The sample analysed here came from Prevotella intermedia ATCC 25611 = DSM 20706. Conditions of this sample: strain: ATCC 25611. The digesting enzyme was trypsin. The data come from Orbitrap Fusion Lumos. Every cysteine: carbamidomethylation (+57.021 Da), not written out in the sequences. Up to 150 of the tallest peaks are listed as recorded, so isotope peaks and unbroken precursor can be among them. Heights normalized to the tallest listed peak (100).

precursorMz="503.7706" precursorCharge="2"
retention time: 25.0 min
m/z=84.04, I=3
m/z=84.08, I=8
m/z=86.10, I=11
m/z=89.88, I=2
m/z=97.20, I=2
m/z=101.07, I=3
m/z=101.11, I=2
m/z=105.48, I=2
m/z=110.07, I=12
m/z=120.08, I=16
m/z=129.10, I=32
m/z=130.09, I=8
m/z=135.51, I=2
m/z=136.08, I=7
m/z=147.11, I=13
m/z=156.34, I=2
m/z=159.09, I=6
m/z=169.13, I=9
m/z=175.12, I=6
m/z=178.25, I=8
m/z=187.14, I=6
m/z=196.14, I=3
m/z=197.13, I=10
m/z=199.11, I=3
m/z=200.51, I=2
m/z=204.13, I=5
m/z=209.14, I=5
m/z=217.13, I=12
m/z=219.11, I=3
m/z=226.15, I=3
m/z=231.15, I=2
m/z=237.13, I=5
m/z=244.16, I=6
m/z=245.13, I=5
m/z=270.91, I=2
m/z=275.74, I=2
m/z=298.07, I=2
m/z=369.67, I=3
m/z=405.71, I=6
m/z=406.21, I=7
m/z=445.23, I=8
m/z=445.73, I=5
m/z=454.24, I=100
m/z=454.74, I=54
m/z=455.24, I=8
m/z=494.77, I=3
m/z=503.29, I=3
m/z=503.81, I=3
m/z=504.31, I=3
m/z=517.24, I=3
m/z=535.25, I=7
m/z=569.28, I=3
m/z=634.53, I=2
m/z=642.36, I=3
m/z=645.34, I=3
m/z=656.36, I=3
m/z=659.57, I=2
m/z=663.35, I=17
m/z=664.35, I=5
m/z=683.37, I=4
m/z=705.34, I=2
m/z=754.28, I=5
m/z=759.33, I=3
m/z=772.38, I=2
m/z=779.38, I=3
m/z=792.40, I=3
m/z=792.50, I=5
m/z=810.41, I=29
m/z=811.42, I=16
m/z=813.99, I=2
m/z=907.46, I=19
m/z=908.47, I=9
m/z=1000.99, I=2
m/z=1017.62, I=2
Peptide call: VPFKEW[+15.9949]GK
Estimated confidence: 0.90
Error: -1.7 ppm; Bonds covered: 7 of 7; Order not shown by the fragments: none
Fragment annotation:
y7++ 454.24
y7++ iso1 454.74
y1-H2O 129.10
y6 810.41
y7 907.46
y5 663.35
immonium F 120.08
y6 iso1 811.42
y1 147.11
internal PF-CO 217.13
b2 197.13
y7 iso1 908.47
a2 169.13
immonium K-NH3 84.08
y7++ iso2 455.24
y7-H2O++ 445.23
y1-NH3 130.09
y4 535.25
y3 406.21
y6++ 405.71
immonium W 159.09
internal PF 245.13
y7-H2O++ iso1 445.73
y2 204.13
y5 iso1 664.35
immonium E-H2O 84.04
y5-H2O 645.34
y4-H2O 517.24
y6-H2O 792.40
parent-H2O++ 494.77
immonium K 101.11